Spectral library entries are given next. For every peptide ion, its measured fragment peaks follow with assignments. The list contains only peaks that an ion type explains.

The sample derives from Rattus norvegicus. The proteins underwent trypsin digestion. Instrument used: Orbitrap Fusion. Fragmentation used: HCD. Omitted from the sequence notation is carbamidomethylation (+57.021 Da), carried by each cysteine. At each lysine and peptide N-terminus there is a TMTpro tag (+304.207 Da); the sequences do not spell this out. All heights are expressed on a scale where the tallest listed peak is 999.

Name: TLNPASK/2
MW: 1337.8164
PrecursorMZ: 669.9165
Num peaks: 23
169.097 44 int(PA)
305.215 310 tag ion
378.267 120 a1+
402.235 46 y5-NH3++
406.262 657 b1+
451.320 386 y1+
491.352 79 a2+
501.337 86 b2-H2O+
519.347 306 b2+
520.343 80 y2-H2O+
538.352 464 y2+
605.394 131 a3+
609.391 84 y3+
615.379 36 b3-H2O+
633.390 864 b3+
688.431 54 y4-H2O+
706.443 999 y4+
730.442 56 b4+
773.485 58 a5+
801.480 141 b5+
820.485 150 y5+
888.512 96 b6+
933.567 58 y6+
How sure: almost certain

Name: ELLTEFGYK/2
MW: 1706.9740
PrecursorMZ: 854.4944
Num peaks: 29
136.076 22 imm(Y)
305.214 171 tag ion
406.262 205 a1+
434.257 999 b1+
451.320 411 y1+
519.346 134 a2+
547.341 576 b2+
614.384 147 y2+
632.431 88 a3+
642.414 15 b3-H2O+
660.426 396 b3+
671.405 340 y3+
733.478 21 a4+
743.463 105 b4-H2O+
761.473 195 b4+
818.474 231 y4+
862.521 56 a5+
872.505 82 b5-H2O+
890.516 226 b5+
929.506 35 y5-H2O+
947.517 83 y5+
1009.589 56 a6+
1037.585 128 b6+
1048.564 133 y6+
1094.605 111 b7+
1161.647 45 y7+
1229.674 28 a8+
1257.665 29 b8+
1274.734 42 y8+
How sure: almost certain

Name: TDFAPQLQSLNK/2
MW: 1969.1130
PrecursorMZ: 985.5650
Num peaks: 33
198.124 42 int(PQ-CO)
226.119 235 int(PQ)
305.215 245 tag ion
339.203 119 int(PQL)
378.267 64 a1+
406.262 185 b1+
451.320 432 y1+
467.262 108 int(PQLQ)
503.278 44 b2-H2O+
521.290 999 b2+
547.352 20 y2-H2O+
548.336 68 y2-NH3+
565.364 322 y2+
640.364 172 a3+
650.346 20 b3-H2O+
668.358 584 b3+
678.449 83 y3+
711.400 174 a4+
721.385 42 b4-H2O+
739.395 527 b4+
747.467 21 y4-H2O+
765.480 267 y4+
836.447 24 b5+
875.527 29 y5-H2O+
876.511 72 y5-NH3+
893.537 37 y5+
936.512 25 a6+
964.507 112 b6+
1006.623 78 y6+
1205.651 26 b8+
1206.653 34 b8+ iso1
1214.708 45 y8-NH3+
1231.730 61 y8+
How sure: almost certain

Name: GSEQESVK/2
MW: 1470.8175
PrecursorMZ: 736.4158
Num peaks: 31
240.098 32 int(EQ-H2O)
258.109 52 int(EQ)
305.214 233 tag ion
334.241 35 a1+
362.236 259 b1+
421.272 83 a2+
449.268 193 b2+
451.320 999 y1+
550.315 127 a3+
550.388 263 y2+
578.310 410 b3+
637.420 475 y3+
678.374 96 a4+
706.369 346 b4+
727.411 50 precursor-H2O++
748.452 64 y4-H2O+
766.462 170 y4+
807.417 103 a5+
817.401 27 b5-H2O+
835.411 450 b5+
877.493 80 y5-NH3+
894.448 106 a6+
894.520 97 y5+
904.433 237 b6-H2O+
922.444 466 b6+
993.518 151 a7+
1003.502 211 b7-H2O+
1005.554 26 y6-H2O+
1021.511 220 b7+
1023.562 38 y6+
1110.595 41 y7+
How sure: almost certain